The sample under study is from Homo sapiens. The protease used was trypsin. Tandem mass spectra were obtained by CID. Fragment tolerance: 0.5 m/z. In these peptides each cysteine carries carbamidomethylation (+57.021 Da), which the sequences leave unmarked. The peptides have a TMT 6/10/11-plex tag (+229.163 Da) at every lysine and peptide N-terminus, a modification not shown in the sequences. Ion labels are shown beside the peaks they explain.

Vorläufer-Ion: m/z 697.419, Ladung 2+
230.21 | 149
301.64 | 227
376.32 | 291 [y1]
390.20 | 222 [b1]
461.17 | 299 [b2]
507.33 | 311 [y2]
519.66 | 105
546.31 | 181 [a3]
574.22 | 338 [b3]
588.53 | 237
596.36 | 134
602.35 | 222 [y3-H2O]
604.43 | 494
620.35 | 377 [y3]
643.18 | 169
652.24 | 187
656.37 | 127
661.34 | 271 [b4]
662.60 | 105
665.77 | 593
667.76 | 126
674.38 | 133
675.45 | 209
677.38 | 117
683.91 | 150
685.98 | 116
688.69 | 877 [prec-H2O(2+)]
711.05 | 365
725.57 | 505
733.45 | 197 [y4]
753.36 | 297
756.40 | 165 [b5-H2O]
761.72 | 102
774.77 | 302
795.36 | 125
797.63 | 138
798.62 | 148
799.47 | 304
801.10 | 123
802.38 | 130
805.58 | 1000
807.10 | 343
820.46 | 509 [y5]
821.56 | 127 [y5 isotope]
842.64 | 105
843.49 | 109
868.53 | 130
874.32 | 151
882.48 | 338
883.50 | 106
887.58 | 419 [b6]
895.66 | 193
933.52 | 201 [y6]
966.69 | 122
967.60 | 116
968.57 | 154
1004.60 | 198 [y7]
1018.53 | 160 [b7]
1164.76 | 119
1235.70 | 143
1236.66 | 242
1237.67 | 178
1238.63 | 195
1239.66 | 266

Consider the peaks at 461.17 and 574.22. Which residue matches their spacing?
The step is 113.05; leucine or isoleucine (L/I) has residue mass 113.08 and matches it.

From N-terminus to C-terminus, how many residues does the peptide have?
The peptide is 8 residues long.

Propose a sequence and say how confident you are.
1. CAISILMK (confidence 99%)

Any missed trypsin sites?
Count: 0.

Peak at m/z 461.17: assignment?
m/z 461.17 is assigned as b2, that is, the first 2 residues (CA), charge 1+.

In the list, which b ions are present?
b1, b2, b3, b4, b6 and b7.

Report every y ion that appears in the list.
y1, y2, y3, y4, y5, y6 and y7.